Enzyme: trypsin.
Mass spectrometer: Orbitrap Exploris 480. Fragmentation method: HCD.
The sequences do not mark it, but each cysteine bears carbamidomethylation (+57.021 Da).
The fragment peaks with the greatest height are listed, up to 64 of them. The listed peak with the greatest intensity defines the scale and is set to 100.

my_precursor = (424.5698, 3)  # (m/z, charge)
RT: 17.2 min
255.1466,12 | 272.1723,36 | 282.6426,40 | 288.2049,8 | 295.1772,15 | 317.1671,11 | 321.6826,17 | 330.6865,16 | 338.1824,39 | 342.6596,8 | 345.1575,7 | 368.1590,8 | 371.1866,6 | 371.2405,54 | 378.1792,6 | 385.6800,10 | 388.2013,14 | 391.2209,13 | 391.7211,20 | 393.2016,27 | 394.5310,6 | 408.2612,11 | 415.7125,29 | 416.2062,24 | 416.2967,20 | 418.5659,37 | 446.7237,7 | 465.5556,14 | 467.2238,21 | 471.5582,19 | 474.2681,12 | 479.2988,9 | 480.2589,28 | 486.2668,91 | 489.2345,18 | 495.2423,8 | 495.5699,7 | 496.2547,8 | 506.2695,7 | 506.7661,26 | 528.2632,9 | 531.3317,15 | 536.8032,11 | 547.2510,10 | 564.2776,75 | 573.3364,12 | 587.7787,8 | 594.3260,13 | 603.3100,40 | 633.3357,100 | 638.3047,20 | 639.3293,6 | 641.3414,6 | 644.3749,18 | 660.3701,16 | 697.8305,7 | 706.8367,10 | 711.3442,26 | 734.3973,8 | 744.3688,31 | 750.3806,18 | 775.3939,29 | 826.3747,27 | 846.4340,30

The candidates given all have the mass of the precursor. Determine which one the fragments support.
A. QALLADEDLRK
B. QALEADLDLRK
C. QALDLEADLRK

Result: A, QALLADEDLRK. Match counts for b and y ions: 9 for A, 4 for B and 4 for C.

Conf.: 99%
Ions assigned:
ion	m/z
y(3)	416.2967
y(4)	531.3317
y(5)	660.3701
y(5)^2	330.6865
y(6)	775.3939
y(6)^2	388.2013
y(7)	846.4340
y(8)^2	480.2589
y(9)^2	536.8032
y(5)-18^2	321.6826
b(3)-18	295.1772
b(4)-18	408.2612
b(5)-18	479.2988
b(6)-18	594.3260
precursor-18^3	418.5659
Looks chimeric with: LVAHTGYKDFPEYR [z=4] - y(2) 338.1824, y(3) 467.2238, y(4) 564.2776, y(5) 711.3442, y(6) 826.3747